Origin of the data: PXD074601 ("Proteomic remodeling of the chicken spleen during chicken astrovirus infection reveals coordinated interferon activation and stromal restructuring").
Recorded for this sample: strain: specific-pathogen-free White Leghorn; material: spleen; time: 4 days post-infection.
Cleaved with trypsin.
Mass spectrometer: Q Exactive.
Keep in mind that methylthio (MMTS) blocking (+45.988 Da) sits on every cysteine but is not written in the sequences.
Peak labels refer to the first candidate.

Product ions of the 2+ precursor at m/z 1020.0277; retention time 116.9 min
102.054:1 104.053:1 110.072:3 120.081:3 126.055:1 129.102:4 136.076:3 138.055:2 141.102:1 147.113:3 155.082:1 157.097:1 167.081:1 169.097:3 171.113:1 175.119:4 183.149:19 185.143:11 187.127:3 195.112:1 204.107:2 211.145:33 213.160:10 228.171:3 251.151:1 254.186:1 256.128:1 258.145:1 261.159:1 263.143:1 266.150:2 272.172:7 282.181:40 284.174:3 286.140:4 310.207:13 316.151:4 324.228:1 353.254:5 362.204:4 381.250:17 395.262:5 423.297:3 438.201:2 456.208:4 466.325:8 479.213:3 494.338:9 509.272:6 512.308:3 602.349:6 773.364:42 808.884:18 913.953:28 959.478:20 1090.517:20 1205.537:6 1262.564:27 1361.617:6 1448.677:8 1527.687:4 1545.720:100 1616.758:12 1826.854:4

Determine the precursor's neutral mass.
2038.041 Da, from (m/z − 1.00728) × 2.

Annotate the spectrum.
y1 175.119 | y2 272.172 | y5 602.349 | y8 959.478 | y9 1090.517 | y10 1205.537 | y11 1262.564 | y12 1361.617 | y13 1448.677 | y14 1545.720 | y14++ 773.364 | y15 1616.758 | y15++ 808.884 | y17++ 913.953 | b2 213.160 | b3 310.207 | b4 423.297 | b5 494.338 | internal VG-CO 129.102 | internal AP-CO 141.102 | internal VG 157.097 | internal AP 169.097 | internal LP-CO 183.149 | internal LP 211.145 | internal APS 256.128 | internal PLA 282.181 | internal LPL 324.228 | internal LPLA 395.262 | internal PSVGD 456.208 | imm(E) 102.054 | imm(M) 104.053

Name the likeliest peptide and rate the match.
VLPLAPSVGDMPMEAMKPR 99%

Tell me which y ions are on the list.
y1, y2, y5, y8, y9, y10, y11, y12, y13, y14, y15 and y17.

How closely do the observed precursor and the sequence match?
The theoretical value, m/z 1020.0280, yields a relative error of -0.3 ppm.